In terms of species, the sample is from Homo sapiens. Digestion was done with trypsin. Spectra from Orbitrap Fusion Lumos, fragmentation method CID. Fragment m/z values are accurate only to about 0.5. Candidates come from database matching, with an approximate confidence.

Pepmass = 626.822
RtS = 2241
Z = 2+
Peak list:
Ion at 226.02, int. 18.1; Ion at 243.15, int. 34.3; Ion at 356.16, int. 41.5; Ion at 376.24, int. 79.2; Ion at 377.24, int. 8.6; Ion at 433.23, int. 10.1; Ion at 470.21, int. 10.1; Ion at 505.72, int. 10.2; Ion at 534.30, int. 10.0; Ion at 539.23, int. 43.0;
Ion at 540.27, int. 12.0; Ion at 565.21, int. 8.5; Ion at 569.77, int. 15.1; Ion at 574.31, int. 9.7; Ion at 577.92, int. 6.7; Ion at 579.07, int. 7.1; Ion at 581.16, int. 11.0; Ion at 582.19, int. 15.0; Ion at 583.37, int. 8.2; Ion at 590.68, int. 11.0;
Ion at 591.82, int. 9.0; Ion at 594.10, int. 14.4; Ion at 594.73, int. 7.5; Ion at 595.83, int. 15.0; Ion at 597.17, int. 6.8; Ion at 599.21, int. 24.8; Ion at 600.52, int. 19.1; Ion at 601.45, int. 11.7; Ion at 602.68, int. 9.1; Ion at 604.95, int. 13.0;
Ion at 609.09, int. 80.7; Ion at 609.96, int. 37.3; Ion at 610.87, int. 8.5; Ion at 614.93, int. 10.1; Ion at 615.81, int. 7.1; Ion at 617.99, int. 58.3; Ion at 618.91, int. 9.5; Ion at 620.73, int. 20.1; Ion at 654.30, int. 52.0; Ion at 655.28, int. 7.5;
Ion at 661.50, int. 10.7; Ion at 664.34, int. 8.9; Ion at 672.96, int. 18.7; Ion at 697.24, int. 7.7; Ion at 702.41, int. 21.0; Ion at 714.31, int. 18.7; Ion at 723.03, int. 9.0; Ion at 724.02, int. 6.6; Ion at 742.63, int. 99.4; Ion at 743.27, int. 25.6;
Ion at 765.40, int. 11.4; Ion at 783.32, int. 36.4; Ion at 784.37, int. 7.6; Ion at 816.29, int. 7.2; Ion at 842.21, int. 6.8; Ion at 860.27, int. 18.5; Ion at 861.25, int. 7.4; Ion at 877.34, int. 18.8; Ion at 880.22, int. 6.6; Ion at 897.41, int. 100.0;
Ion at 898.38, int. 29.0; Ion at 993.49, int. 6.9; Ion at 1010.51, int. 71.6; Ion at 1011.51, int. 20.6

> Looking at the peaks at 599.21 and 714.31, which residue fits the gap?
Difference 115.10, in line with aspartate (D) (residue mass 115.03).

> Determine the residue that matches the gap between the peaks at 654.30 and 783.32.
Gap of 129.02 observed, consistent with residue mass 129.04 for glutamate (E).

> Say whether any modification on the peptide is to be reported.
Yes, list a TMT 6/10/11-plex tag on K8.

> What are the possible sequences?
NQLNEDYK(+229.16) - 99%

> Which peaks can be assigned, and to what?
{"897.41": "y5", "376.24": "y1", "1010.51": "y6", "617.99": "prec-H2O 2+", "654.30": "y3", "539.23": "y2", "356.16": "b3", "783.32": "y4", "243.15": "b2", "898.38": "y5 M+1", "599.21": "b5", "1011.51": "y6 M+1", "877.34": "b7", "714.31": "b6", "860.27": "b7-NH3", "226.02": "b2-NH3", "569.77": "y7 2+", "582.19": "b5-NH3", "540.27": "y2 M+1", "765.40": "y4-H2O", "581.16": "b5-H2O", "505.72": "y6 2+", "470.21": "b4", "377.24": "y1 M+1", "697.24": "b6-NH3", "784.37": "y4 M+1", "655.28": "y3 M+1", "861.25": "b7-NH3 M+1", "993.49": "y6-NH3"}